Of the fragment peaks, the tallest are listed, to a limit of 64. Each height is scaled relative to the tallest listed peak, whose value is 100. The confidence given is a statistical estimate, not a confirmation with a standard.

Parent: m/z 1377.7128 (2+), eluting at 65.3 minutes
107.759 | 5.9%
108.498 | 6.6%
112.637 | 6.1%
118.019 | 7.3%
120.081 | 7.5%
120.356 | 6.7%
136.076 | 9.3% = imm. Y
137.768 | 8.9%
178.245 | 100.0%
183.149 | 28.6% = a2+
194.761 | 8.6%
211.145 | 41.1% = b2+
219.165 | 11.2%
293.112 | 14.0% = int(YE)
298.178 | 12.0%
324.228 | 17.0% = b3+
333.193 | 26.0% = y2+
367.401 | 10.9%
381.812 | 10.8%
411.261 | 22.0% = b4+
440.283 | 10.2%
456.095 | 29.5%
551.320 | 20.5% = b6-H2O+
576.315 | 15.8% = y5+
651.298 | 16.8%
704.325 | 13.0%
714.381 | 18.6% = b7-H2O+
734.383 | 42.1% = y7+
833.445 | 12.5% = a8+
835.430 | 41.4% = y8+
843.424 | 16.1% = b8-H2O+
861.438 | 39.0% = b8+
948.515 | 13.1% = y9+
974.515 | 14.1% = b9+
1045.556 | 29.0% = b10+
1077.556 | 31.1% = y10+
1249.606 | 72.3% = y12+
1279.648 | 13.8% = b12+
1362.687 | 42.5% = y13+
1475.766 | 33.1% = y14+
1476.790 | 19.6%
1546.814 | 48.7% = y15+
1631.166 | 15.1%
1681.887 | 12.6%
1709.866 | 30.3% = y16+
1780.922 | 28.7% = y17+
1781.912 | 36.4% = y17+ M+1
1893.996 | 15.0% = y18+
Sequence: PLLSGTYEIAYALIGDELTGTGSVWK
Estimated confidence: firm, 99%
Formula: C127H196N28O40; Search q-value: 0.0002; Termini: one end was not made by the enzyme; Stretches of unproven order: P1-L2, G5-E8, G15-D16, G20-T21, G22-V24, W25-K26

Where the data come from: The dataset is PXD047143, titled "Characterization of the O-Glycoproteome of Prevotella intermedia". The sample comes from Prevotella intermedia ATCC 25611 = DSM 20706. Recorded for this sample: strain: ATCC 25611. The protease used was trypsin. Acquisition was done on Orbitrap Fusion Lumos.